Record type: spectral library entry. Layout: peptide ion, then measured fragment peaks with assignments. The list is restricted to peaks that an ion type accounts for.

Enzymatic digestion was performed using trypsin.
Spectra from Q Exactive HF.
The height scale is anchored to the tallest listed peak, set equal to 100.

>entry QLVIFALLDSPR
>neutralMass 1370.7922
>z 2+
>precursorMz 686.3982
             m/z    интенсивность        отнесение
          214.15               28               a2
          242.15               24               b2
          341.22               41               b3
          359.20               23               y3
          436.29               16           b4-H2O
          437.27               23           b4-NH3
          474.23               16               y4
          584.34               18           b5-NH3
          587.31               30               y5
          655.39               21           b6-NH3
          677.39               67     parent-H2O²⁺
          700.39               32               y6
          771.42               56               y7
          785.49               15               b7
          918.51               93               y8
         1031.60              100               y9
         1130.63               30              y10
Confidence: high, 99%

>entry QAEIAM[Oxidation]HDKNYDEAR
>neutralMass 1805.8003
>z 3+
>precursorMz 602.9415
             m/z    интенсивность        отнесение
          246.16               68               y2
          375.20               47               y3
          490.23               30               y4
          574.26               47             y9²⁺
          647.78               35            y10²⁺
          653.30               63               y5
          750.30               27           y6-NH3
          767.34              100               y6
          772.36               38      y13-CH4SO²⁺
          804.35               45            y13²⁺
          807.88               24      y14-CH4SO²⁺
          839.88               31            y14²⁺
          895.43               40               y7
         1010.44               45               y8
         1147.51               29               y9
         1365.58               99              y11
         1478.67               75              y12
Confidence: high, 99%

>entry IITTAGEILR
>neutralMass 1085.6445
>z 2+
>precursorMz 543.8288
             m/z    интенсивность        отнесение
          199.18               14               a2
          227.18               11               b2
          328.23                3               b3
          430.75                2             y8²⁺
          534.82                9     parent-H2O²⁺
          587.35               19               y5
          658.40               12               y6
          759.45               14               y7
          842.48                3           y8-H2O
          860.49              100               y8
          973.57                4               y9
Confidence: high, 99%